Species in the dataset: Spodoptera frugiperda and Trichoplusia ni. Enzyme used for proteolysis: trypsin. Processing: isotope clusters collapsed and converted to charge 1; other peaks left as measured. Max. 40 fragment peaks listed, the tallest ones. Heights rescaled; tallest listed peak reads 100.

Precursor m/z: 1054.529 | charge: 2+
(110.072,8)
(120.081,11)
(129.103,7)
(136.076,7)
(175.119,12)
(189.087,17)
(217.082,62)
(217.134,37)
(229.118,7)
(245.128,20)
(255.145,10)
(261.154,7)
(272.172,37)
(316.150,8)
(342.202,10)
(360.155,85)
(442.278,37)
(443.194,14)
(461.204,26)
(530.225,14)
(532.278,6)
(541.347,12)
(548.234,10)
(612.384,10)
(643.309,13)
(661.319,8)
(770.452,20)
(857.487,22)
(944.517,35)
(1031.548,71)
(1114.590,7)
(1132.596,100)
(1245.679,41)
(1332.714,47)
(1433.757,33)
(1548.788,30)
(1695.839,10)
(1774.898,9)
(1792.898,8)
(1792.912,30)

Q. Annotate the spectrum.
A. 175.119 (y1) | 272.172 (y2) | 442.278 (y4) | 541.347 (y5) | 612.384 (y6) | 770.452 (y8) | 857.487 (y9) | 944.517 (y10) | 1031.548 (y11) | 1132.596 (y12) | 1245.679 (y13) | 1332.714 (y14) | 1433.757 (y15) | 1548.788 (y16) | 1792.912 (y18) | 217.082 (b2) | 316.150 (b3) | 255.145 (y2-NH3) | 1114.590 (y12-H2O) | 1774.898 (y18-H2O) | 189.087 (a2) | 217.134 (internal PF-CO) | 229.118 (internal EV) | 245.128 (internal PF) | 360.155 (internal PFD) | 461.204 (internal PFDT) | 548.234 (internal PFDTS) | 661.319 (internal PFDTSL) | 120.081 (imm(F))

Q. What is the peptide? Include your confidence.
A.
  SEVPFDTSLTSSSGTAVGLPR (0.99)

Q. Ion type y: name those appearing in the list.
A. y1, y2, y4, y5, y6, y8, y9, y10, y11, y12, y13, y14, y15, y16 and y18.

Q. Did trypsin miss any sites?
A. No.